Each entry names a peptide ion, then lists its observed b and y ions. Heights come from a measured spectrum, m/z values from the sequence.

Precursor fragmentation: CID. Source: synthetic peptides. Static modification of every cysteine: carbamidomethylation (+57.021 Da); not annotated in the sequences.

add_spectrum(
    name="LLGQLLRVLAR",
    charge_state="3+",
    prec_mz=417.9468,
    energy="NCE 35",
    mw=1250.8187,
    m_z=np.array([227.175,364.250,484.822,513.333,569.875]),
    relInt=np.array([0.070,0.010,0.010,1.000,0.090]),
    ion=["b2","y6²⁺","y8²⁺","y9²⁺","y10²⁺"]
)

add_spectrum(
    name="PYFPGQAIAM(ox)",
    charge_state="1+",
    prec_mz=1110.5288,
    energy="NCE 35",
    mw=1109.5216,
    m_z=np.array([408.192,421.212,505.245,549.270,562.266,690.325,703.344,761.362,850.413,874.446,945.483]),
    relInt=np.array([0.040,0.010,0.010,0.010,0.030,0.160,1.000,0.300,0.420,0.570,0.620]),
    ion=["b3","y4","b4","y5","b5","b6","y7","b7","y8","b8","b9"]
)

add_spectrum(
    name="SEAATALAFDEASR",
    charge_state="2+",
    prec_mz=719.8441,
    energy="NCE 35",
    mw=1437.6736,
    m_z=np.array([217.082,262.151,288.119,333.188,359.156,454.727,460.204,462.231,531.241,576.288,577.258,611.807,644.325,676.328,724.326,795.363,862.430,908.447,977.457,979.484,1080.532,1106.500,1151.569,1177.537,1222.606,1264.569]),
    relInt=np.array([0.020,0.070,0.060,0.060,0.050,0.010,0.050,0.210,0.150,0.010,0.370,0.050,0.260,0.020,0.150,1.000,0.140,0.620,0.070,0.290,0.220,0.070,0.070,0.090,0.050,0.060]),
    ion=["b2","y2","b3","y3","b4","y8²⁺","b5","y4","b6","y11²⁺","y5","y12²⁺","b7","y13²⁺","y6","y7","b9","y8","b10","y9","y10","b11","y11","b12","y12","b13"]
)

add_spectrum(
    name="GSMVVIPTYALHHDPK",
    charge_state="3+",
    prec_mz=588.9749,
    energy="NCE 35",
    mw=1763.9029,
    m_z=np.array([244.166,276.101,375.170,474.238,496.251,541.275,646.343,695.878,745.412,746.394,761.380,809.906,810.932,817.432]),
    relInt=np.array([0.090,0.050,0.130,0.090,0.020,0.400,0.290,1.000,0.480,0.090,0.150,0.020,0.070,0.010]),
    ion=["y2","b3","b4","b5","y4","y9²⁺","y11²⁺","y12²⁺","y13²⁺","y6","b14²⁺","b15²⁺","y14²⁺","y7"]
)

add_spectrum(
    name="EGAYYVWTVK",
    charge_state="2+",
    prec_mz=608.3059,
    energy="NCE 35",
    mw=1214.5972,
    m_z=np.array([246.181,258.108,347.229,398.224,421.172,479.755,515.274,533.308,543.785,584.235,632.377,683.304,795.440,869.383,958.503,1029.540,1069.499]),
    relInt=np.array([0.030,0.040,0.190,0.040,0.040,0.080,0.080,0.770,0.030,0.080,1.000,0.080,0.830,0.050,0.180,0.060,0.020]),
    ion=["y2","b3","y3","y6²⁺","b4","y7²⁺","y8²⁺","y4","y9²⁺","b5","y5","b6","y6","b7","y7","y8","b9"]
)

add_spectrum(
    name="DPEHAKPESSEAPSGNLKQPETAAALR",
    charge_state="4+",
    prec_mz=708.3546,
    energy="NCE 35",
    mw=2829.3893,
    m_z=np.array([226.778,288.203,342.130,359.240,360.165,414.732,430.277,437.917,452.712,479.188,485.935,496.228,501.314,518.286,539.744,541.965,542.809,545.241,550.226,582.936,584.979,599.351,602.362,604.265,613.990,625.634,639.784,643.001,656.373,668.320,678.321,684.883,686.015,688.310,700.671,718.366,728.399,731.405,743.685,760.337,761.064,776.926,784.743,801.047,812.444,817.358,824.726,828.457,830.430,848.405,873.900,876.966,886.100,904.416,905.795,920.482,937.948,956.516,963.998,1001.977,1077.045,1078.480,1084.611,1207.523,1278.560]),
    relInt=np.array([0.030,0.010,0.020,0.020,0.020,0.050,0.040,0.020,0.030,0.060,0.010,0.010,0.040,0.310,0.020,0.050,0.060,0.020,0.050,0.030,0.020,0.020,0.080,0.120,0.020,0.040,0.280,0.020,0.070,0.110,0.060,0.090,0.050,0.060,0.100,0.030,0.070,0.040,0.020,0.030,0.040,1.000,0.100,0.020,0.210,0.070,0.030,0.360,0.250,0.010,0.170,0.030,0.020,0.020,0.020,0.040,0.070,0.100,0.060,0.030,0.030,0.020,0.020,0.020,0.080]),
    ion=["b6³⁺","y2","b3","y3","b10³⁺","y8²⁺","y4","y12³⁺","b8²⁺","b4","y14³⁺","b9²⁺","y5","y15³⁺","b10²⁺","y16³⁺","y10²⁺","b16³⁺","b5","b17³⁺","y17³⁺","y11²⁺","y6","b11²⁺","y18³⁺","b18³⁺","b12²⁺","y19³⁺","y12²⁺","b19³⁺","b6","y13²⁺","y20³⁺","b13²⁺","b20³⁺","y21³⁺","y14²⁺","y7","b21³⁺","b15²⁺","y22³⁺","y15²⁺","y23³⁺","b23³⁺","y16²⁺","b16²⁺","b24³⁺","y8","y24³⁺","b25³⁺","b17²⁺","y17²⁺","b26³⁺","b8","y26³⁺","y18²⁺","b18²⁺","y9","y19²⁺","b19²⁺","y21²⁺","b10","y10","b11","b12"]
)

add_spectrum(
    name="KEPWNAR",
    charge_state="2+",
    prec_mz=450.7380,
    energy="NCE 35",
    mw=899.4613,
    m_z=np.array([175.119,246.156,258.145,322.169,360.199,386.690,546.278,643.331,772.374]),
    relInt=np.array([0.010,0.020,0.050,0.130,0.030,0.010,0.020,1.000,0.250]),
    ion=["y1","y2","b2","y5²⁺","y3","y6²⁺","y4","y5","y6"]
)

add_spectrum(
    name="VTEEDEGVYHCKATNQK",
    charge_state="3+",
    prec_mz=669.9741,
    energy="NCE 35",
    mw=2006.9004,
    m_z=np.array([201.123,425.216,459.209,493.745,561.299,574.235,575.277,624.811,653.322,717.843,775.357,839.878,859.368,904.399,931.405,954.923]),
    relInt=np.array([0.030,0.020,0.010,0.030,0.010,0.020,0.070,0.020,0.120,0.140,0.190,0.280,0.010,1.000,0.020,0.290]),
    ion=["b2","y7²⁺","b4","y8²⁺","y5","b5","y9²⁺","y10²⁺","y11²⁺","y12²⁺","y13²⁺","y14²⁺","b8","y15²⁺","b16²⁺","y16²⁺"]
)

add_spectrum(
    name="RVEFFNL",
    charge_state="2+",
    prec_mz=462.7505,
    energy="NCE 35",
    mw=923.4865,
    m_z=np.array([132.102,246.145,256.177,340.182,385.219,393.213,397.203,532.288,540.282,669.324,679.356,793.399]),
    relInt=np.array([0.030,0.290,0.040,0.210,0.250,0.120,0.520,0.510,0.120,0.020,0.640,1.000]),
    ion=["y1","y2","b2","b5²⁺","b3","y3","b6²⁺","b4","y4","y5","b5","b6"]
)

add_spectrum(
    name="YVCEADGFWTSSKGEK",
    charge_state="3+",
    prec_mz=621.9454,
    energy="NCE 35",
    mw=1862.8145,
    m_z=np.array([263.139,423.170,535.269,563.780,656.812,721.333,801.349,850.883]),
    relInt=np.array([0.050,0.020,0.100,0.030,0.050,0.120,1.000,0.050]),
    ion=["b2","b3","y9²⁺","y10²⁺","y12²⁺","y13²⁺","y14²⁺","y15²⁺"]
)

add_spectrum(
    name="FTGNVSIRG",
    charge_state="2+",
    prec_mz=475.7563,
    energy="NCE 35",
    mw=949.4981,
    m_z=np.array([232.140,249.123,306.145,345.224,351.698,402.222,420.188,432.257,438.240,519.256,531.325,606.288,645.368,702.389,719.372,803.437]),
    relInt=np.array([0.100,0.320,0.010,0.110,0.010,0.060,0.110,0.910,0.140,0.200,0.200,0.020,0.090,1.000,0.020,0.090]),
    ion=["y2","b2","b3","y3","y7²⁺","y8²⁺","b4","y4","b8²⁺","b5","y5","b6","y6","y7","b7","y8"]
)

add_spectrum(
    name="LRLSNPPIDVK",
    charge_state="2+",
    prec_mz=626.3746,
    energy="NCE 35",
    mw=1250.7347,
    m_z=np.array([246.181,270.192,341.206,361.208,391.724,446.274,470.309,503.788,553.322,569.833,571.345,584.352,668.398,681.404,782.441,869.473,891.541,982.557,1006.568,1105.636]),
    relInt=np.array([0.230,0.010,0.010,0.030,0.020,0.040,0.030,0.060,0.080,0.020,0.040,0.270,0.160,0.040,0.010,0.010,0.100,0.040,1.000,0.160]),
    ion=["y2","b2","b6²⁺","y3","y7²⁺","b8²⁺","b4","b9²⁺","b10²⁺","y10²⁺","y5","b5","y6","b6","y7","y8","b8","y9","b9","b10"]
)

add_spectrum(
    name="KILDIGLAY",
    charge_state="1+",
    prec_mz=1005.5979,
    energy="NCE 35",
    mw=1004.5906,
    m_z=np.array([355.270,423.224,470.297,536.308,583.381,640.403,651.335,753.487,764.419,824.524]),
    relInt=np.array([0.050,0.010,0.230,0.020,0.330,0.110,0.030,0.550,0.020,1.000]),
    ion=["b3","y4","b4","y5","b5","b6","y6","b7","y7","b8"]
)